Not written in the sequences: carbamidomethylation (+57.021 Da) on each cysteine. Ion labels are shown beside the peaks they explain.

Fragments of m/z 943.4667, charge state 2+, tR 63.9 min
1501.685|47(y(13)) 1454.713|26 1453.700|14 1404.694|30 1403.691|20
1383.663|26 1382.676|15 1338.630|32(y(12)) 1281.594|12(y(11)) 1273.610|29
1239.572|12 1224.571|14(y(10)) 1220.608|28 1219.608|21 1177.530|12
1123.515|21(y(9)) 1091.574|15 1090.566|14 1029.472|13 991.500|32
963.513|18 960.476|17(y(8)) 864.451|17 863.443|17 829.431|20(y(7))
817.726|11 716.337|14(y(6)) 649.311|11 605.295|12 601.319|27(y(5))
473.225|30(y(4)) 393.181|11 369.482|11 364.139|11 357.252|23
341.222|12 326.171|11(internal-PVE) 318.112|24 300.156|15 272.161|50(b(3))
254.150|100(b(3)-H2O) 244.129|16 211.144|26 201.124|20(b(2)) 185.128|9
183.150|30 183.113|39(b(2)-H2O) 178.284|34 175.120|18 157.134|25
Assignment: LSAIYGGTYMLDKPVEE, probability 0.99
Monoisotopic mass: 1884.9179 Da | Mass error: +0.5 ppm | Bonds covered: 12 of 16 | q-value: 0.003 | Residues the ladder does not order: L1-S2, P14-E17

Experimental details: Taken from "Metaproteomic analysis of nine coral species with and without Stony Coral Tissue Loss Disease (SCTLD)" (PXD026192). The sample: organism: Diploria labyrinthiformis; material: coral nubbin (tissue with skeleton). Digestion protease: trypsin. Spectrometer: Orbitrap Fusion Lumos.